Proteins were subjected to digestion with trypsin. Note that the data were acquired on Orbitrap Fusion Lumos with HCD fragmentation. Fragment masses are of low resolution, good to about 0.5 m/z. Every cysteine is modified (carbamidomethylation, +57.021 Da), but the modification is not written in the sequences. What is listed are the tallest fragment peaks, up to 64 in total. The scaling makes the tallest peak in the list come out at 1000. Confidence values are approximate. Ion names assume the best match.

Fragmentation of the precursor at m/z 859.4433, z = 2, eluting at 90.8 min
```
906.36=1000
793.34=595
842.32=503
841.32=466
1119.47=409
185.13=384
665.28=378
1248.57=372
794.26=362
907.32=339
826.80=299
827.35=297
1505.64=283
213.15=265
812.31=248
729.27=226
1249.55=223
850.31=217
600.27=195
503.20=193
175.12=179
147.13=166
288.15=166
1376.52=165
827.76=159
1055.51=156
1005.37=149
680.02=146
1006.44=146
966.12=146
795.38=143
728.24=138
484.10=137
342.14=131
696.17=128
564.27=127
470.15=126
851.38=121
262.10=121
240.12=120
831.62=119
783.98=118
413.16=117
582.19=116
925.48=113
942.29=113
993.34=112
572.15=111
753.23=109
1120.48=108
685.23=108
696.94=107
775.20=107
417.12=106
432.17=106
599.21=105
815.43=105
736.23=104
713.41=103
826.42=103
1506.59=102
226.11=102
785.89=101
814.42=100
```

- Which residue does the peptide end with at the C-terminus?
  That is arginine (R).

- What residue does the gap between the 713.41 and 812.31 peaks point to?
  Measured gap 98.90 versus residue mass 99.07: a match to valine (V).

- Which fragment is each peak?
  y1 (175.12) | y2 (288.15) | y3 (417.12) | y4 (564.27) | y5 (665.28) | y6 (793.34) | y7 (906.36) | y8 (1005.37) | y8^2+ (503.20) | y9 (1119.47) | y10 (1248.57) | y11 (1376.52) | y12 (1505.64) | y12^2+ (753.23) | b2 (213.15) | b3 (342.14) | b4 (470.15) | b5 (599.21) | b6 (713.41) | b7 (812.31) | b8 (925.48) | b5-NH3 (582.19) | a2 (185.13) | a6 (685.23) | parent-H2O^2+ (850.31) | y6 M+1 (794.26) | y7 M+1 (907.32) | y9 M+1 (1120.48) | y10 M+1 (1249.55) | y12 M+1 (1506.59)

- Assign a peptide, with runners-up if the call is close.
  IVEQENVIQTM[Oxidation]ELR - 0.99

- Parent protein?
  Sorting nexin-8 (Snx8, Q8CFD4), residues 370 to 383.